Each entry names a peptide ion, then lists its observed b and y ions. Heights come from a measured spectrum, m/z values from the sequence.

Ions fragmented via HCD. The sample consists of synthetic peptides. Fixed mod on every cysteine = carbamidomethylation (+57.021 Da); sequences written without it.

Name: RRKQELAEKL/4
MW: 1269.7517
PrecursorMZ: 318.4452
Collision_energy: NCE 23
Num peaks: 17
132.102 80 y1
221.156 30 b3(2+)
230.642 100 y4(2+)
233.473 120 b5(3+)
260.197 539 y2
271.168 300 b6(3+)
285.185 190 b4(2+)
337.861 30 b8(3+)
349.706 999 b5(2+)
372.224 60 y9(3+)
380.560 90 b9(3+)
389.239 400 y3
406.248 360 b6(2+)
441.767 320 b7(2+)
460.277 829 y4
506.288 519 b8(2+)
573.361 50 y5

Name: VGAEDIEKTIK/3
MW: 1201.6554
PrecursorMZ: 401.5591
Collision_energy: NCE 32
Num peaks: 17
147.113 989 y1
157.097 340 b2
228.134 50 b3
260.197 250 y2
357.177 30 b4
361.245 470 y3
366.237 200 y6(2+)
423.750 200 y7(2+)
472.204 40 b5
488.271 290 y8(2+)
489.340 509 y4
523.790 290 y9(2+)
552.301 450 y10(2+)
618.382 929 y5
731.466 569 y6
846.493 999 y7
975.536 480 y8

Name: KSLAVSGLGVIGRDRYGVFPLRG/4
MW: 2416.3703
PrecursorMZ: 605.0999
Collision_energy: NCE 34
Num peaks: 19
216.134 50 b2
329.218 20 b3
400.255 30 b4
442.277 20 y4
532.804 90 y9(2+)
589.346 10 y5
590.317 20 y10(2+)
592.341 10 y16(3+)
611.348 60 y17(3+)
640.359 240 y18(3+)
659.374 10 b19(3+)
673.381 290 y19(3+)
697.060 470 y20(3+)
729.420 20 b21(3+)
734.755 450 y21(3+)
763.766 999 y22(3+)
908.499 30 y8
960.034 30 y18(2+)
1037.084 20 b20(2+)

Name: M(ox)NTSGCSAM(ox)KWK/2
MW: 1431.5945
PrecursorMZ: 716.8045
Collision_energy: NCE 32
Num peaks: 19
147.113 280 y1
262.086 999 b2
333.192 519 y2
363.133 290 b3
450.165 60 b4
461.287 210 y3
463.715 50 y7(2+)
535.742 50 y9(2+)
586.265 180 y10(2+)
608.323 100 y4
643.287 80 y11(2+)
679.360 110 y5
766.392 180 y6
825.287 60 b8
926.422 180 y7
983.444 390 y8
1070.476 569 y9
1171.523 350 y10
1285.566 80 y11

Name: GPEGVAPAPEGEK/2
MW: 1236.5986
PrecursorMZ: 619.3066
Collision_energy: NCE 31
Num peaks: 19
147.113 150 y1
155.081 330 b2
276.155 30 y2
284.124 310 b3
333.177 100 y3
341.146 170 b4
364.185 20 y7(2+)
399.703 20 y8(2+)
440.214 150 b5
511.251 150 b6
559.272 559 y5
590.796 40 y12(2+)
630.309 100 y6
679.341 20 b8
727.362 999 y7
798.399 869 y8
897.468 110 y9
954.489 310 y10
1083.532 160 y11